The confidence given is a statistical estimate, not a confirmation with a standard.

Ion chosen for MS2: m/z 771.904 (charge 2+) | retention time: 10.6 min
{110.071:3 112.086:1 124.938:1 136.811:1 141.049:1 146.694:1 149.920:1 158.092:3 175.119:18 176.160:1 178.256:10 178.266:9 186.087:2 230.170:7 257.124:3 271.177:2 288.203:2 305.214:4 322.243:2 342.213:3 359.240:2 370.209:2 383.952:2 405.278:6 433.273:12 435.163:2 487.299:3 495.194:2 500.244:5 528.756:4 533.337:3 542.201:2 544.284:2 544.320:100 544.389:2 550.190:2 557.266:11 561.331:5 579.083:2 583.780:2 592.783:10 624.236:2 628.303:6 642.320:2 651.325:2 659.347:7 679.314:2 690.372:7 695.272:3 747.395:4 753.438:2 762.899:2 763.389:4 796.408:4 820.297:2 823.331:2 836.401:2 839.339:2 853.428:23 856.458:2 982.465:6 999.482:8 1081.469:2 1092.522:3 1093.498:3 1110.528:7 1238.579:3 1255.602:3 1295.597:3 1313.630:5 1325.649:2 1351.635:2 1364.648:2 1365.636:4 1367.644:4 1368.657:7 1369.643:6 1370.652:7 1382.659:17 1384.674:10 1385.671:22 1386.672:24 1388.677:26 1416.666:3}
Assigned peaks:
175.119,y1
288.203,y2
359.240,y3
487.299,y5
544.320,y6
659.347,y7
796.408,y8
853.428,y9
982.465,y10
1110.528,y11
433.273,b1
561.331,b2
690.372,b3
747.395,b4
999.482,b6
500.244,b6^2
528.756,b7^2
557.266,b8^2
592.783,b9^2
1255.602,b10
628.303,b10^2
158.092,y1-NH3
271.177,y2-NH3
342.213,y3-NH3
642.320,y7-NH3
836.401,y9-NH3
1092.522,y11-H2O
1093.498,y11-NH3
583.780,b9-H2O^2
1238.579,b10-NH3
405.278,a1
533.337,a2
762.899,precursor-H2O^2
763.389,precursor-NH3^2
186.087,GGA internal
257.124,GGAA internal
110.071,imm. H
112.086,imm. R-NH3
305.214,intact tag
Possible peptides:
1. [TMTpro]-QQEGHDGGAALR (confidence 99%)
Calculated monoisotopic mass: 1541.7871 Da | Bonds covered: 11 of 11 | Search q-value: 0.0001 | Observed mass: 1541.793 Da | Stretches of unproven order: none

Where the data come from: Source species: Mus musculus. Proteolysis was carried out with trypsin. Instrument and fragmentation method: Orbitrap Fusion Lumos, HCD.